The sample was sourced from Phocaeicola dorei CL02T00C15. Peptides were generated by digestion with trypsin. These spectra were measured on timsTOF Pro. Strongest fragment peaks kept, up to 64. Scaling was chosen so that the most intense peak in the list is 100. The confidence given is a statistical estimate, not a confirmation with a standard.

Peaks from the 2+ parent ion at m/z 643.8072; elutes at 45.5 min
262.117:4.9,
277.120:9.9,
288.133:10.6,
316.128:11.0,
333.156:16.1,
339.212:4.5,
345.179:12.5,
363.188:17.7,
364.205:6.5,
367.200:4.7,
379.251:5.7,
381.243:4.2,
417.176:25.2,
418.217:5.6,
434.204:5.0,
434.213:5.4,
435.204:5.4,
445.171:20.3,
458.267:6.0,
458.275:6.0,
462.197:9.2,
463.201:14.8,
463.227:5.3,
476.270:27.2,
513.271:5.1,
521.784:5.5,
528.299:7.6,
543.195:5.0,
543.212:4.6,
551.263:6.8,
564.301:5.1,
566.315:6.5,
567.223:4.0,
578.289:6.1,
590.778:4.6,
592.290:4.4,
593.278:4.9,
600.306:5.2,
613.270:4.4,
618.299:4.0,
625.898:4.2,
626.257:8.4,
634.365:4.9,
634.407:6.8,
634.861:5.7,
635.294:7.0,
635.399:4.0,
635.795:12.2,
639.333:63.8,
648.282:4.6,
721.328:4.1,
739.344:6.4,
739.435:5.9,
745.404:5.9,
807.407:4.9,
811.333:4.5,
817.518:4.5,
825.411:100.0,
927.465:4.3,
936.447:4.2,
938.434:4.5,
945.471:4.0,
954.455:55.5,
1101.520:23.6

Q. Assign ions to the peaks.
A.
| m/z | ion |
|---|---|
| 363.188 | y3 +ESK |
| 476.270 | y4 +I |
| 639.333 | y5 +Y |
| 825.411 | y6 +W |
| 954.455 | y7 +E |
| 1101.520 | y8 +F |
| 551.263 | y8^2 |
| 333.156 | b3 +ANF |
| 462.197 | b4 +E |
| 648.282 | b5 +W |
| 811.333 | b6 +Y |
| 345.179 | y3-18 |
| 458.267 | y4-18 |
| 807.407 | y6-18 |
| 936.447 | y7-18 |
| 316.128 | b3-17 |
| 445.171 | b4-17 |
| 434.204 | a4 |
| 635.294 | precursor-17^2 |
| 262.117 | int. NF |
| 277.120 | int. FE |
| 626.257 | int. FEWY |

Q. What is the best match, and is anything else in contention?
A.
1. ANFEWYIESK (near certain)

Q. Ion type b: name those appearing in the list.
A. b3, b4, b5 and b6.

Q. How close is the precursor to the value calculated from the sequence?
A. Theoretical m/z = 643.8062, thus error = +1.5 ppm.

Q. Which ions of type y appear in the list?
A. y3, y4, y5, y6, y7 and y8.

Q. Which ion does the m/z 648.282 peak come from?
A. The peak at m/z 648.282 is assigned to b5, which represents the first 5 residues (ANFEW), charge 1+.